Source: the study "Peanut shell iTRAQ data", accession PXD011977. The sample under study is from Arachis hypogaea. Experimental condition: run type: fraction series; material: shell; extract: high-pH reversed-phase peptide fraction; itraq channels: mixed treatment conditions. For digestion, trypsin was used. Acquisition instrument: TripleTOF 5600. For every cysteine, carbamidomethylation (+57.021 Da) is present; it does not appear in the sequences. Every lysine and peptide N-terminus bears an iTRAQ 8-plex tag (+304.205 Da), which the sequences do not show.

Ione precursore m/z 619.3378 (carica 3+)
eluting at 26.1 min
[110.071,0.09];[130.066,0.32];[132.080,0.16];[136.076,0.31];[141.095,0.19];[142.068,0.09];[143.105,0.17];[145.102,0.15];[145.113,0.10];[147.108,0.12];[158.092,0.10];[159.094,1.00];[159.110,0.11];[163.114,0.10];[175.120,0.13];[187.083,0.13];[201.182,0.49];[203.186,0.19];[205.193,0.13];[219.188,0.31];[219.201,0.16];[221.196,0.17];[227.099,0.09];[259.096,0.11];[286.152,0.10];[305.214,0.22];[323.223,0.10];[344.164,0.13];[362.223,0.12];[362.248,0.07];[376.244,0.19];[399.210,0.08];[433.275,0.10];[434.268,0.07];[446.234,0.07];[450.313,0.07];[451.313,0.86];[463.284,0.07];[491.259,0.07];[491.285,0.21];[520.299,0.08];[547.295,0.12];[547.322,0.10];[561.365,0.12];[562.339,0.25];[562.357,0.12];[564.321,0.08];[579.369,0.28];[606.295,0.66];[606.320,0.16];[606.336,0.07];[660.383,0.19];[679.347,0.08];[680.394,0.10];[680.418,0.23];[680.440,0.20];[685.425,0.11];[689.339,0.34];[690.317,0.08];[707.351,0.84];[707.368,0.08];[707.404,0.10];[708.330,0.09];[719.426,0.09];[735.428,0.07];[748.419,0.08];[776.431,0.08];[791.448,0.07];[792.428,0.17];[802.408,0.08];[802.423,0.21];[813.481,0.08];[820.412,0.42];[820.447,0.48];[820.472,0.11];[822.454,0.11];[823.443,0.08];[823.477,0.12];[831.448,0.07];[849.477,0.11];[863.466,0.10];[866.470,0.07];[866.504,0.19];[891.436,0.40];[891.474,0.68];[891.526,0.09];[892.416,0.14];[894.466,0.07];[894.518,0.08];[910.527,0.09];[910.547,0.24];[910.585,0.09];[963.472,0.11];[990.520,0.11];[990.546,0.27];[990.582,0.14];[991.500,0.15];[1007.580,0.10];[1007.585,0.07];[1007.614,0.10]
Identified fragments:
- y(1), 451.31
- y(2), 579.37
- y(3), 680.42
- y(4), 866.50
- b(1), 362.22
- b(2), 491.29
- b(3), 606.30
- b(4), 707.35
- b(5), 820.45
- b(6), 891.47
- b(7), 990.55
- y(2)-H2O, 561.37
- y(2)-NH3, 562.36
- y(4)-NH3, 849.48
- b(4)-H2O, 689.34
- b(5)-H2O, 802.42
- a(2), 463.28
- a(4), 679.35
- a(6), 863.47
- W immonium, 159.09
- intact tag, 305.21
Putative IDs:
1) GEDTLAVWTQK (99%)
Calculated mass: 1855.0301 Da; Precursor mass error: -20.7 ppm; Bond coverage: 10 of 10; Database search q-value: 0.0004; From protein: Amine oxidase (Ahy_B01g055824, A0A445AXA0); Protein positions: 599-609; Organism: Arachis hypogaea; Measured neutral mass: 1854.992 Da; Order taken from the database: none
Probably mixed in: TTGPSTPPQGLLGLGR (3+, m/z 619.34): y(1) 175.12, b(3) 564.32, y(7) 685.43, b(5) 748.42, y(9) 910.55, y(10) 1007.59